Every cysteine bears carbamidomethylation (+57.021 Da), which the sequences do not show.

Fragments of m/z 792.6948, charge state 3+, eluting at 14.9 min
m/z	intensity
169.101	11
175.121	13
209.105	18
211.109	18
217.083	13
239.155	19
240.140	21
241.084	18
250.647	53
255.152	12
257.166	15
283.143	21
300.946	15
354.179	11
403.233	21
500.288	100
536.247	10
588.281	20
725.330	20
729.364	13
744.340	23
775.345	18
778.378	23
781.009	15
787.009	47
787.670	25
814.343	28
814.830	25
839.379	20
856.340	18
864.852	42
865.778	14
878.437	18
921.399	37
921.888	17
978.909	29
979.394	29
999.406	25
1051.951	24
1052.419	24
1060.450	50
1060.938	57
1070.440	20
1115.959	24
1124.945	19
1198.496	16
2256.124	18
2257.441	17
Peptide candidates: {"KQYDLTGNEEQACNHQNNGR": 0.99}
Chemical formula: C94H146N34O37S
Calculated monoisotopic mass: 2375.0309 Da
Mass error: +13.3 ppm
Share of listed intensity explained: 39%
Cleavages seen: 12 of 19
Source protein: DnaJ homolog subfamily B member 14 (DNAJB14, Q8TBM8)
Protein positions: 166-185
Species: Homo sapiens
Measured neutral mass: 2375.063 Da
Fragment annotation:
* 175.12 = y1
* 239.16 = b2-H2O
* 588.28 = y5
* 725.33 = y6
* 787.01 = precursor-NH3^3+
* 814.34 = y14^2+
* 839.38 = y7
* 856.34 = y15-NH3^2+
* 864.85 = y15^2+
* 921.40 = y16^2+
* 978.91 = y17^2+
* 999.41 = y8
* 1051.95 = y18-NH3^2+
* 1060.45 = y18^2+
* 1070.44 = y9
* 1115.96 = y19-NH3^2+
* 1198.50 = y10

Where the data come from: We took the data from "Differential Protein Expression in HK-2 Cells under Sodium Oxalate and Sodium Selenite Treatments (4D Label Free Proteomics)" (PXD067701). Organism(s): Homo sapiens. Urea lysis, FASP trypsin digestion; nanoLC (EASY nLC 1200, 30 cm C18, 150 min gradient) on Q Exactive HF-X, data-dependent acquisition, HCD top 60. Sample details: strain: HK-2; material: cells. Digest: trypsin. Fragmentation mode: HCD.